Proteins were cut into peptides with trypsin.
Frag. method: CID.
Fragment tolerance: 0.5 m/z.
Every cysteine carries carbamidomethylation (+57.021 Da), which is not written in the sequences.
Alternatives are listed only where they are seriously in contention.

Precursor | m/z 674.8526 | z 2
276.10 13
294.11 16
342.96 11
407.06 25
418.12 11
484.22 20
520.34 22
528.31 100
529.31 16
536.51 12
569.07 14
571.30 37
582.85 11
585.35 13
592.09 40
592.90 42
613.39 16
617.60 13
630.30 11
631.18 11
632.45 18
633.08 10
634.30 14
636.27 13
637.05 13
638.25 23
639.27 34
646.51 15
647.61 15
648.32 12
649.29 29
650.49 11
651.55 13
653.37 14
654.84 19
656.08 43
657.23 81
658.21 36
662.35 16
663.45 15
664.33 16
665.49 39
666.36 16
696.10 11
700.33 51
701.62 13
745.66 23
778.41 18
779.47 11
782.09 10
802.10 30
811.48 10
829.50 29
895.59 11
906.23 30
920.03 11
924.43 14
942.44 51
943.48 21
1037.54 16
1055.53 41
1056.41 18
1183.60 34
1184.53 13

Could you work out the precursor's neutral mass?
1347.691 Da [(m/z − 1.00728) × 2].

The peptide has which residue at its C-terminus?
F, that is, phenylalanine.

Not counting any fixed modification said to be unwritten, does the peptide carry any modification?
No modification to report.

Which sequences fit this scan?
{"IESIQEELLQF": "99%"}

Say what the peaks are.
700.33	b6
942.44	b8
1055.53	b9
665.49	precursor-18(2+)
571.30	b5
1183.60	b10
649.29	y5
829.50	b7
407.06	y3
520.34	y4
943.48	b8+i
778.41	y6
1056.41	b9+i
1037.54	b9-18
294.11	y2
924.43	b8-18
276.10	y2-18
1184.53	b10+i
650.49	y5+i
779.47	y6+i

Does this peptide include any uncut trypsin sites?
No missed cleavages.

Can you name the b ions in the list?
b5, b6, b7, b8, b9 and b10.